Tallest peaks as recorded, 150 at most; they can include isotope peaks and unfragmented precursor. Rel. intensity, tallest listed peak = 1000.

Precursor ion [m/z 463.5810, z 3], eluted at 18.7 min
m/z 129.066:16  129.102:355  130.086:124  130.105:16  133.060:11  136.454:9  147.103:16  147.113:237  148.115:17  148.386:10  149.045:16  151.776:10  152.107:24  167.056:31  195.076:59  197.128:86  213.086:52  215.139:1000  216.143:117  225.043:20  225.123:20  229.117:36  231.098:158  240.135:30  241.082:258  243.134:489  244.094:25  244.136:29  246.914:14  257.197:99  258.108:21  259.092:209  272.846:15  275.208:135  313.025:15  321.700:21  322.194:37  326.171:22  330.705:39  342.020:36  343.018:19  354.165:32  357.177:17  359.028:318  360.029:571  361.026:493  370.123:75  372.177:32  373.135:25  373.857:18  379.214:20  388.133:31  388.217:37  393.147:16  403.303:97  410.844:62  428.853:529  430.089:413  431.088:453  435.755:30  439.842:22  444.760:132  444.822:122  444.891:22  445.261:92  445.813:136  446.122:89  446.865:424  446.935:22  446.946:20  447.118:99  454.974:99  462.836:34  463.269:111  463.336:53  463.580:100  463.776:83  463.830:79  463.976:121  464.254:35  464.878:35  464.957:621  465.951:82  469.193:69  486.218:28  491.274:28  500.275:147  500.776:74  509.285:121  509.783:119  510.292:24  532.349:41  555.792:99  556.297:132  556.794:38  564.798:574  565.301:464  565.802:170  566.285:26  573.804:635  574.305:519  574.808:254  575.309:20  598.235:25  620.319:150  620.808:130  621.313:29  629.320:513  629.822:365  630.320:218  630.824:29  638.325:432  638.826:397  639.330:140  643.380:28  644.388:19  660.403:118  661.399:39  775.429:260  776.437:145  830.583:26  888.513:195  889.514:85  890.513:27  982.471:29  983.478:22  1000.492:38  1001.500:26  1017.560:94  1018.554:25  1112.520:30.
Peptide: LEEELDQEKKK
Estimated probability: 0.99
PTMs: none
Mass error: +1.2 ppm
Matched intensity: 61%
Bonds covered: 10 of 10
Protein: Rho GTPase-activating protein 22 (ARHGAP22, Q7Z5H3)
Peak annotations: 129.102 is y1-H2O | 130.086 is y1-NH3 | 130.105 is y1-H2O isotope | 147.113 is y1 | 148.115 is y1 isotope | 215.139 is a2 | 216.143 is a2 isotope | 225.123 is b2-H2O | 229.117 is internal LD | 231.098 is internal EE-CO | 241.082 is internal EE-H2O | 243.134 is b2 | 244.094 is internal DQ | 244.136 is b2 isotope | 257.197 is y2-H2O | 258.108 is internal QE | 259.092 is internal EE | 275.208 is y2 | 321.700 is y5-H2O++ | 322.194 is y5-NH3++ | 330.705 is y5++ | 354.165 is b3-H2O | 357.177 is internal LDQ | 370.123 is internal EEE-H2O | 372.177 is b3 | 373.135 is internal DQE | 379.214 is y6-H2O++ | 388.133 is internal EEE | 388.217 is y6++ | 403.303 is y3 | 435.755 is y7-H2O++ | 444.760 is y7++ | 445.261 is y7++ isotope | 463.580 is precursor+++ | 486.218 is internal ELDQ | 500.275 is y8-H2O++ | 500.776 is y8-H2O++ isotope | 509.285 is y8++ | 509.783 is y8++ isotope | 532.349 is y4 | 564.798 is y9-H2O++ | 565.301 is y9-H2O++ isotope | 565.802 is y9-H2O++ 2nd isotope | 573.804 is y9++ | 574.305 is y9++ isotope | 574.808 is y9++ 2nd isotope | 575.309 is y9++ 3rd isotope | 629.320 is y10-H2O++ | 629.822 is y10-H2O++ isotope | 630.320 is y10-H2O++ 2nd isotope | 630.824 is y10-H2O++ 3rd isotope | 638.325 is y10++ | 638.826 is y10++ isotope | 639.330 is y10++ 2nd isotope | 643.380 is y5-NH3 | 644.388 is y5-NH3 isotope | 660.403 is y5 | 775.429 is y6 | 776.437 is y6 isotope | 888.513 is y7 | 889.514 is y7 isotope | 890.513 is y7 2nd isotope | 1017.560 is y8

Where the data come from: The material is from Homo sapiens. Cleaved with trypsin. MS/MS fragmentation: HCD.